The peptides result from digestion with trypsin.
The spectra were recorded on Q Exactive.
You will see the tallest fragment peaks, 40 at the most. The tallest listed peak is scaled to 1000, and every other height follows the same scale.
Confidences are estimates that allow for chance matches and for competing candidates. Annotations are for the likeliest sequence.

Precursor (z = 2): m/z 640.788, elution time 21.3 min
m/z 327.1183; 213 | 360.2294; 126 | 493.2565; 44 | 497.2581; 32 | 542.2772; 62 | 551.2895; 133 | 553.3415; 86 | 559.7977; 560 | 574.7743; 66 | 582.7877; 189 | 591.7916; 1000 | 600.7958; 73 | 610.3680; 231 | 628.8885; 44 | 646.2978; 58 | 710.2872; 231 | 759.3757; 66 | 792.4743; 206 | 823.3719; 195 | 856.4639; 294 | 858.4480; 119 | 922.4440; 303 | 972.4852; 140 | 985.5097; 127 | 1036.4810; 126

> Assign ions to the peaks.
mz,ion
360.2294,y3
610.3680,y5
856.4639,y7
985.5097,y8
493.2565,y8^2
792.4743,y7-64
710.2872,b6-98
823.3719,b7-98
922.4440,b8-98
1036.4810,b9-98
591.7916,prec-98^2

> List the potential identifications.
S[Phospho]QEM[Oxidation]VHLVNK, probability 0.99

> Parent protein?
CD44 antigen (CD44, P16070), residues 706 to 715.

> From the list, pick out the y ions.
y3, y5, y7 and y8.